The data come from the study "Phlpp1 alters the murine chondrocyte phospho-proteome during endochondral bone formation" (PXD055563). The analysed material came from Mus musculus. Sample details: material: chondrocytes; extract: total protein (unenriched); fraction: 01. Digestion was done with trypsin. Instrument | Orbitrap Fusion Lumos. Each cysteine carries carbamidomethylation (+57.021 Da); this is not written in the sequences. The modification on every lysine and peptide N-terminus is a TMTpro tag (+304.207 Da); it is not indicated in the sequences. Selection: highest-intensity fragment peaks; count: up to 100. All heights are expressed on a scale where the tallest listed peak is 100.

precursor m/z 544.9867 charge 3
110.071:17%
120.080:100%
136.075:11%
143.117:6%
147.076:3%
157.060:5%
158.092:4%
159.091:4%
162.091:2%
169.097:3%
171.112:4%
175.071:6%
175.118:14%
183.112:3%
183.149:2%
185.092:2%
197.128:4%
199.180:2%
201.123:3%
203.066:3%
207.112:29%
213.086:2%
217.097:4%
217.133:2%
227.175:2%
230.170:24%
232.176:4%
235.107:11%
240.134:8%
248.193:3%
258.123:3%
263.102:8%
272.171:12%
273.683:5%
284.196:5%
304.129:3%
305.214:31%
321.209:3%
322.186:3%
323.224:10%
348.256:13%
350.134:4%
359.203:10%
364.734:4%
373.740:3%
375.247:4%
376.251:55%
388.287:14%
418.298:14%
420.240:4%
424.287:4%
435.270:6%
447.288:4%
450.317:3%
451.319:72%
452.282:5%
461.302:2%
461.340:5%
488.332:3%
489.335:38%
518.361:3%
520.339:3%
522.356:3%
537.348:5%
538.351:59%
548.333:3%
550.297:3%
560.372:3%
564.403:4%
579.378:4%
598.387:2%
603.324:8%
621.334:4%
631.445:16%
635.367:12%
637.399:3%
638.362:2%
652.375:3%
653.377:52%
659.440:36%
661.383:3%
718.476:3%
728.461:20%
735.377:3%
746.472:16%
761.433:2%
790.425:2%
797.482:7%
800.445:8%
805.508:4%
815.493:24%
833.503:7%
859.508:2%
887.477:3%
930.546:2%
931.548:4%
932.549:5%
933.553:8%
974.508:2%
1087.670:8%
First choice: AIGLSSFDSK
Probability: 0.99
Modifications: only the fixed ones; Elemental formula: C61[13C]14H123N13[15N]4O22; Theoretical neutral mass: 1631.9380 Da; Precursor error: +0.2 ppm; Intensity explained: 68%; Backbone bonds with an ion: 8 of 9; Protein's organism: Mus musculus; Observed mass: 1631.938 Da; Specificity: one end was not made by the enzyme
Fragment assignments: 451.319 y1, 538.351 y2, 653.377 y3, 800.445 y4, 887.477 y5, 974.508 y6, 376.251 b1, 489.335 b2, 659.440 b4, 746.472 b5, 833.503 b6, 520.339 y2-H2O, 635.367 y3-H2O, 728.461 b5-H2O, 815.493 b6-H2O, 348.256 a1, 461.340 a2, 518.361 a3, 631.445 a4, 718.476 a5, 805.508 a6, 143.117 int IG-CO, 147.076 int SS-CO, 157.060 int SS-H2O, 171.112 int IG, 175.071 int SS, 183.112 int LS-H2O, 201.123 int LS, 203.066 int DS, 207.112 int SF-CO, 217.097 int SF-H2O, 235.107 int SF, 263.102 int FD, 284.196 int IGL, 350.134 int SFD, 120.080 imm(F), 305.214 whole tag